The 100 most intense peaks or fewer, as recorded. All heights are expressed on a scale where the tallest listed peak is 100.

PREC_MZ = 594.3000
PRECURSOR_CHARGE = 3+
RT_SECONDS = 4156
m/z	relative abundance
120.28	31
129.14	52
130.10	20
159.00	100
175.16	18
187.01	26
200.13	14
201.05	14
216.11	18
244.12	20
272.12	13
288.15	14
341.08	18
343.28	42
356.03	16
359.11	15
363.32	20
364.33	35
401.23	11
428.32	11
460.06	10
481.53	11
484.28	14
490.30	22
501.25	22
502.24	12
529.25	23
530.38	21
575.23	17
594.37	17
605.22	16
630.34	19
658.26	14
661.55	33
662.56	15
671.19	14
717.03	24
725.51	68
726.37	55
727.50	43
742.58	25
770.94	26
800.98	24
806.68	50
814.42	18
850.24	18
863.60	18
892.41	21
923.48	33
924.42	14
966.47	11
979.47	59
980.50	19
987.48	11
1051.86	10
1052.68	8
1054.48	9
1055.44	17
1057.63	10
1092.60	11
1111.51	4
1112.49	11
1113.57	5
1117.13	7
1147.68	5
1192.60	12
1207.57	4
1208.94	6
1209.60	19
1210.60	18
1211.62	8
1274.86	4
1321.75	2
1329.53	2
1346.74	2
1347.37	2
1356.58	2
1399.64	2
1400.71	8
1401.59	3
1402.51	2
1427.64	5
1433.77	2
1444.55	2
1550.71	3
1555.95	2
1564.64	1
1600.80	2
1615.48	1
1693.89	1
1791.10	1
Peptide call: SGWENDISSFKEIIR
Est. probability: 0.99
Alternative assignments: none found
Chemical formula: C79H121N21O26 | Calculated mass: 1779.8792 Da | Precursor error: -0.6 ppm | Bonds covered: 11 of 14 | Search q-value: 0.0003 | Protein's organism: Xenopus laevis | Observed mass: 1779.878 Da | Order not shown by the fragments: G2-W3, S9-F10, K11-E12
Explained peaks:
immonium W 159.00
y12^2+ 725.51
y8 979.47
y11^2+ 661.55
immonium F 120.28
y12-H2O^2+ 717.03
y8^2+ 490.30
y7 892.41
y8 isotope 980.50
y1 175.16
y2 288.15
y12^3+ 484.28
b6-H2O 671.19
y5 658.26
y3 401.23
y9 1092.60
b4 460.06
y10 1207.57
y11 1321.75
y14 1693.89

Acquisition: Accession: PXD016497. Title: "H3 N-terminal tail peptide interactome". Organism(s): Xenopus laevis. Sample conditions: material: egg extract; extract: biotinylated H3.3 N-terminal tail peptide pull-down, streptavidin beads. Proteins were proteolysed with trypsin. For these measurements the instrument was Orbitrap Fusion and fragmentation was done by HCD. Expect fragment mass errors of up to 0.5 m/z.